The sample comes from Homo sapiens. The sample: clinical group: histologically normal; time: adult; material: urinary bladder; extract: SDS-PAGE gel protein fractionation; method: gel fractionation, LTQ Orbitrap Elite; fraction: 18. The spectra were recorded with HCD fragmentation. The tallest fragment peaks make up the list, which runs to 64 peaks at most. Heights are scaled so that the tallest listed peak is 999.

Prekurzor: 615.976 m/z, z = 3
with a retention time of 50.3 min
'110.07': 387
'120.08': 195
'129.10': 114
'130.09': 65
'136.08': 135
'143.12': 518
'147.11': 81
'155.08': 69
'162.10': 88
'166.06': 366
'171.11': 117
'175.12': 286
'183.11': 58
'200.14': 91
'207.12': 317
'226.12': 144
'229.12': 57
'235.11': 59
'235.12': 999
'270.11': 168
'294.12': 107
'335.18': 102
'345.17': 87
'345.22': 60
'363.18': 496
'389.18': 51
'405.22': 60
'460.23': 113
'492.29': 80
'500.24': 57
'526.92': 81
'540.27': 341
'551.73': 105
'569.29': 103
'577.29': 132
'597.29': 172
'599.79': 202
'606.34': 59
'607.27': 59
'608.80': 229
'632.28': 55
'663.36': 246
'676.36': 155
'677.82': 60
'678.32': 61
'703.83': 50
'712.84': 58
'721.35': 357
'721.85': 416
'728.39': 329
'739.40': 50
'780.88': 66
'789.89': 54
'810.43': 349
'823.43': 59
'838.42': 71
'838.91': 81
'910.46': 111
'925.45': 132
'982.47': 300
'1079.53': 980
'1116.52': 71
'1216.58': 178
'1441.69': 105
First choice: AVPHPQHPGDFGNFAVR, probability 0.99
Monoisotopic mass: 1844.9070 Da | Share of listed intensity explained: 75% | Cleavages seen: 13 of 16 | Source protein: Extracellular superoxide dismutase [Cu-Zn] (SOD3, P08294) | Position in protein: 136-152 | Measured neutral mass: 1844.906 Da | Residues the ladder does not order: A1-V2, P5-Q6, A15-V16
Interpreted peaks: immonium H = 110.07 | immonium F = 120.08 | a2 = 143.12 | int PG = 155.08 | b2 = 171.11 | y1 = 175.12 | int PH-CO = 207.12 | int PQ = 226.12 | int PH = 235.12 | int PGD = 270.11 | y3 = 345.22 | int HPQ = 363.18 | b4 = 405.22 | int PHPQ = 460.23 | y4 = 492.29 | int HPQH = 500.24 | y14+++ = 526.92 | y10++ = 540.27 | int PHPQH = 597.29 | y11-H2O++ = 599.79 | y5 = 606.34 | y11++ = 608.80 | int PQHPGD = 632.28 | y6 = 663.36 | b13++ = 677.82 | b13++ 13C = 678.32 | y13-NH3++ = 712.84 | y13++ = 721.35 | y13++ 13C = 721.85 | y14-H2O++ = 780.88 | y14++ = 789.89 | y7 = 810.43 | y8 = 925.45 | y9 = 982.47 | y10 = 1079.53 | y11 = 1216.58 | y13 = 1441.69